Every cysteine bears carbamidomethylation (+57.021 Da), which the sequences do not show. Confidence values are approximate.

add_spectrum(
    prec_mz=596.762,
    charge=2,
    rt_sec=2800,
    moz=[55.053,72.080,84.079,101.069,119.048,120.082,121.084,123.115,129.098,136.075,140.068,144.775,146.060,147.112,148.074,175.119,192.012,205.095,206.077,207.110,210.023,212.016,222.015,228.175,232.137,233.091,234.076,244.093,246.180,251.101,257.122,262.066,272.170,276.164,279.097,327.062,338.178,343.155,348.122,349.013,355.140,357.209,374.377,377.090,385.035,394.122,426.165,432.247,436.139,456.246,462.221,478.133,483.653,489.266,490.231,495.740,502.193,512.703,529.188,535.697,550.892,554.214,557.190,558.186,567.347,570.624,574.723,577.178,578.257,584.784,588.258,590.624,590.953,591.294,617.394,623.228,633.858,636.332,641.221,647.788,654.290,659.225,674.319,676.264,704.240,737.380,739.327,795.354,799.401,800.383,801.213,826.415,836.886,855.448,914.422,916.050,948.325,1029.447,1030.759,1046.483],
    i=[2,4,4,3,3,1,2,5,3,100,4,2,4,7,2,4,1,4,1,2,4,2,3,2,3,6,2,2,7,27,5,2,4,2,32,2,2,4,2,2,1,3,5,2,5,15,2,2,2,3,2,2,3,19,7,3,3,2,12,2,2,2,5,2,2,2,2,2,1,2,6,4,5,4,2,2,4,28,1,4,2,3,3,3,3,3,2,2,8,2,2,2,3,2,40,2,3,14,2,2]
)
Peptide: YDDYFGGEVK
ID confidence: 0.99
Elemental formula: C55H73N11O19 | Intensity explained: 61% | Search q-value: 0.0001 | Protein match: ABC transporter substrate-binding protein (dppA, I3R0P6) | Protein positions: 265-274 | Taxon: Haloferax mediterranei | Measured neutral mass: 1191.509 Da
Fragment ions: 72.080: Imm-V, 84.079: Imm-K-NH3, 120.082: Imm-F, 136.075: Imm-Y, 147.112: y1, 205.095: internal FG, 244.093: internal GGE, 246.180: y2, 251.101: a2, 279.097: b2, 357.209: y3-H2O, 394.122: b3, 426.165: internal DYF, 432.247: y4, 489.266: y5, 529.188: a4, 557.190: b4, 636.332: y6, 799.401: y7, 914.422: y8, 1029.447: y9

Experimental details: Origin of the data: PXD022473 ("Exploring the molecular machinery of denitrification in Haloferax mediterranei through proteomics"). Species of origin: Haloferax mediterranei ATCC 33500. Sample conditions: strain: R-4 (ATCC 33500); material: membrane fraction (detergent micelles); genotype: wild type; treatment: anaerobic with 50 mM nitrate (denitrifying); time: 6 days anaerobic incubation; medium: 20% salt water with 0.5% yeast extract; extract: Triton X-100 solubilised membrane proteins; method: reversed-phase peptide LC, positive ESI QTOF, Auto MS/MS. The digestion used trypsin. Fragmentation type: CID.